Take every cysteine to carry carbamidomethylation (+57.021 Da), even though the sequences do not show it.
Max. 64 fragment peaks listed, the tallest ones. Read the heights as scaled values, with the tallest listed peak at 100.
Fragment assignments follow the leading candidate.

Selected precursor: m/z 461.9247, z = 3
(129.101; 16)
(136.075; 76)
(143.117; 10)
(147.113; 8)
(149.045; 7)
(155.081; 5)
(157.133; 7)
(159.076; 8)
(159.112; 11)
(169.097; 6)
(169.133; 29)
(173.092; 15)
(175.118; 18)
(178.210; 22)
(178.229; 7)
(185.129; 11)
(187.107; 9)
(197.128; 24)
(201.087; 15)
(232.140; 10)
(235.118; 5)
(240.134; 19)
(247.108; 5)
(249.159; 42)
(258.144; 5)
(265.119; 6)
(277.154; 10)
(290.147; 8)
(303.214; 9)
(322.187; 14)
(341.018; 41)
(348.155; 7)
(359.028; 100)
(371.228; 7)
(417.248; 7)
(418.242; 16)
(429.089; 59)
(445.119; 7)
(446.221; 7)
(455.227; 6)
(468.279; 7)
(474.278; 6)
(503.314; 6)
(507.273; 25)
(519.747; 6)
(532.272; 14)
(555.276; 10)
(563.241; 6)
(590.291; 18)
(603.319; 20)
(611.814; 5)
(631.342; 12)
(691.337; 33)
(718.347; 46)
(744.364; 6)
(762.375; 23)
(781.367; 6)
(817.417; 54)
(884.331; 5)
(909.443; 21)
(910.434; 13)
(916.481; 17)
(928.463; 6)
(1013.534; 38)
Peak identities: 175.118 (y1 +R), 232.140 (y2 +G), 474.278 (y3 +K(+114.04)), 603.319 (y4 +E), 718.347 (y5 +D), 817.417 (y6 +V), 916.481 (y7 +V), 1013.534 (y8 +P), 507.273 (y8^2+), 187.107 (b2 +VS), 258.144 (b3 +A), 371.228 (b4 +L), 468.279 (b5 +P), 169.097 (b2-18), 240.134 (b3-18), 159.112 (a2)
Possible sequences:
- VSALPVVDEK(+114.04)GR 99%
Modifications: a diglycine remnant of ubiquitin on K10
Molecular formula: C59H102N18O20
Explained intensity: 27%
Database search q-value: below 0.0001
Precursor neutral mass: 1382.752 Da
Order taken from the database: V1-S2

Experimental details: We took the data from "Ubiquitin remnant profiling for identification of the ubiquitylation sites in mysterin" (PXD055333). The sample under study is from Homo sapiens. Experimental condition: strain: HEK293T; material: cells; genotype: mysterin RING finger and ATPase mutant (H4014N/K2426A/K2775A) overexpression; extract: K-ε-GG ubiquitin remnant peptide enrichment. The proteins were cleaved with trypsin. Fragment spectra were generated by HCD and measured on Orbitrap Fusion Lumos.